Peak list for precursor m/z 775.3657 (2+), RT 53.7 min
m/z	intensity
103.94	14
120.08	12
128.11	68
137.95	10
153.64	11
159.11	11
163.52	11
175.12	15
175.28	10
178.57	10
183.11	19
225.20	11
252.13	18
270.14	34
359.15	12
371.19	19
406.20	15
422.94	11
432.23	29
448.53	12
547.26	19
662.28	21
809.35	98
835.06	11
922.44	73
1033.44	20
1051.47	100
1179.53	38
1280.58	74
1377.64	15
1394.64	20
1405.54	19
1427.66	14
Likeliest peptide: [Acetyl]-LNTQEIFDDWAR
Confidence: almost certain, 99%
Other possibilities: none
Modifications: acetylation on the N-terminus
Chemical formula: C69H100N18O23
Monoisotopic mass: 1548.7209 Da
Ion assignments: 1051.47 [y8], 809.35 [y6], 1280.58 [y10], 922.44 [y7], 128.11 [a1], 1179.53 [y9], 270.14 [b2], 432.23 [y3], 662.28 [y5], 1394.64 [y11], 547.26 [y4], 371.19 [b3], 252.13 [b2-H2O], 175.12 [y1], 120.08 [immonium F], 359.15 [internal-TQE]

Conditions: This one is from Homo sapiens. enzyme=trypsin. Fragmentation mode: HCD.